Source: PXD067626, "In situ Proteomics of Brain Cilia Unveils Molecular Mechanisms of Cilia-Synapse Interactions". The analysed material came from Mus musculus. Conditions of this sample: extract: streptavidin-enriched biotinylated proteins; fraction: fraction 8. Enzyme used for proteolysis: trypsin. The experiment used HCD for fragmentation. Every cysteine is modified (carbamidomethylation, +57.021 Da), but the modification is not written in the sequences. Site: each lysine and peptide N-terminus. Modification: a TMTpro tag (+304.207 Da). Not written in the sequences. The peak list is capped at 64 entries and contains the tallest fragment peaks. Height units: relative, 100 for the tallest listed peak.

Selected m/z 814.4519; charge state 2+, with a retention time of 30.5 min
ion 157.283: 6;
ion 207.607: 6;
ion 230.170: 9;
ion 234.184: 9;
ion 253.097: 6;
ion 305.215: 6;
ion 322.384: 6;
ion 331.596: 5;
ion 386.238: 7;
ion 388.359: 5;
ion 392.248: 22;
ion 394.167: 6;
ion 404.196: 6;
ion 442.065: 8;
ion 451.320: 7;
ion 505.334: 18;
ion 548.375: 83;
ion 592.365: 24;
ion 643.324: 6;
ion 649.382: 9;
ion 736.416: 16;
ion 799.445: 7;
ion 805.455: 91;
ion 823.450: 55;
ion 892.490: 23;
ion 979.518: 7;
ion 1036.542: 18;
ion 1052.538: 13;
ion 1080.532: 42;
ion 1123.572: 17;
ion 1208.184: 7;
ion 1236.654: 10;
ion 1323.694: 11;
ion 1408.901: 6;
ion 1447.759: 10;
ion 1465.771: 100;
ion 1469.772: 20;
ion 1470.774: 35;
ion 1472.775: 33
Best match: SLSGSSPCPK [0.99]
Matched intensity: 60%
Measured neutral mass: 1626.889 Da
Order taken from the database: P7-C8
Assignments: 451.320 [y1], 548.375 [y2], 805.455 [y4], 892.490 [y5], 979.518 [y6], 1036.542 [y7], 1123.572 [y8], 1236.654 [y9], 392.248 [b1], 505.334 [b2], 592.365 [b3], 649.382 [b4], 736.416 [b5], 823.450 [b6], 1080.532 [b8], 1052.538 [a8], 305.215 [intact tag]